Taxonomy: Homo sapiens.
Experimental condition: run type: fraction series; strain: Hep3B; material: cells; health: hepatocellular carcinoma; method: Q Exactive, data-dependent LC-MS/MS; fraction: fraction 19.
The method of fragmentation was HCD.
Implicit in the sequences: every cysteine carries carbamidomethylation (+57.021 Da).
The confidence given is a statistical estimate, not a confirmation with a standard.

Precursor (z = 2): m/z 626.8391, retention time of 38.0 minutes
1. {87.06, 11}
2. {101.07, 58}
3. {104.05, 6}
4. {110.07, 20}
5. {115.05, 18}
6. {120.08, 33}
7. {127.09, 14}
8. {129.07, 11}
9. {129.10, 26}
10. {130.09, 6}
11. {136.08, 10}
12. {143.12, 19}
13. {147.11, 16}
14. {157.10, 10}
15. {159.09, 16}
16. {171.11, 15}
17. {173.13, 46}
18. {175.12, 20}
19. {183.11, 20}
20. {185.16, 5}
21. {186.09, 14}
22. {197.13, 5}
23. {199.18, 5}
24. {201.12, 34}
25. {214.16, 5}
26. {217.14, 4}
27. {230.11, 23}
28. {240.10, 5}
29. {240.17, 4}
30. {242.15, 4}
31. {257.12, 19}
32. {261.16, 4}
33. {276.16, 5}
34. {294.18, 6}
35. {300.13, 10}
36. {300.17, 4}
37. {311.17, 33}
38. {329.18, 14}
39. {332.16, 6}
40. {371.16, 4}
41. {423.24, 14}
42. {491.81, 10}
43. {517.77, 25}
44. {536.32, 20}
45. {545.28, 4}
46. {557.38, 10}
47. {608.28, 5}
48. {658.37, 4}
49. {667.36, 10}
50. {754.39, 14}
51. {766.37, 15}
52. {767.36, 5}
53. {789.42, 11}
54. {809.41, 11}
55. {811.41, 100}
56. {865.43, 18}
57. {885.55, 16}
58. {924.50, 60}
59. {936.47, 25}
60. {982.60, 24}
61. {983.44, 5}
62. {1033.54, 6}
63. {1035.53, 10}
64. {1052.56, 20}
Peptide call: VTQLGSMLFTR (prob. 0.99)
Molecular formula: C55H93N15O16S; Explained intensity: 60%; Source protein: O-phosphoseryl-tRNA(Sec) selenium transferase (SEPSECS, Q9HD40); Location: 388-398; Species: Homo sapiens; Neutral mass: 1251.664 Da
Identified fragments: 811.41 y7, 924.50 y8, 101.07 Q immonium, 173.13 a2, 201.12 b2, 311.17 b3-18, 120.08 F immonium, 517.77 y9-18^2+, 230.11 internal TQ, 1052.56 y9, 536.32 y4, 175.12 y1, 183.11 b2-18, 143.12 internal LG-28, 171.11 internal LG, 329.18 b3, 754.39 y6, 423.24 y3, 1035.53 y9-17, 667.36 y5, 332.16 internal SML, 104.05 M immonium, 276.16 y2, 214.16 internal QL-28, 261.16 internal LF, 242.15 internal QL